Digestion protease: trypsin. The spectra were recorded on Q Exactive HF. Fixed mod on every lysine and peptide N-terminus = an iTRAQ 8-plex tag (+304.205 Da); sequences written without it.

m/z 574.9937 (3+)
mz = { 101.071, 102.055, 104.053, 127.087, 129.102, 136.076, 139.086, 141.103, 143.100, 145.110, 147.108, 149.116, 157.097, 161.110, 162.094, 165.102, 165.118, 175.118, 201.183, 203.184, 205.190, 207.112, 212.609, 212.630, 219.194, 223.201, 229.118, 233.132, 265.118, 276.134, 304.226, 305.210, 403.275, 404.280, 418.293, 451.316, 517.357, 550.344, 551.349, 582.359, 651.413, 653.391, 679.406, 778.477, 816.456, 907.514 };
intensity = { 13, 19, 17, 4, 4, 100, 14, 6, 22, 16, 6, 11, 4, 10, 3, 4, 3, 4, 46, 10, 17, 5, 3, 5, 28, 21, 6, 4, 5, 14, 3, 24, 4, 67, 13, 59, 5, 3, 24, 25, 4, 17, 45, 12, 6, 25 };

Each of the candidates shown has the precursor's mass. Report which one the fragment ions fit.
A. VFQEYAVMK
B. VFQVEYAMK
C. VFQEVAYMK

Result: B, VFQVEYAMK.

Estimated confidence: 99%
Peak assignments:
imm(Y): 136.076
b1: 404.280
y1: 451.316
b3: 679.406
b5: 907.514
y2: 582.359
whole tag: 305.210
b2: 551.349
imm(E): 102.055
y3: 653.391
imm(M): 104.053
int FQ: 276.134
imm(Q): 101.071
b4: 778.477
int VE: 229.118
y4: 816.456
a3: 651.413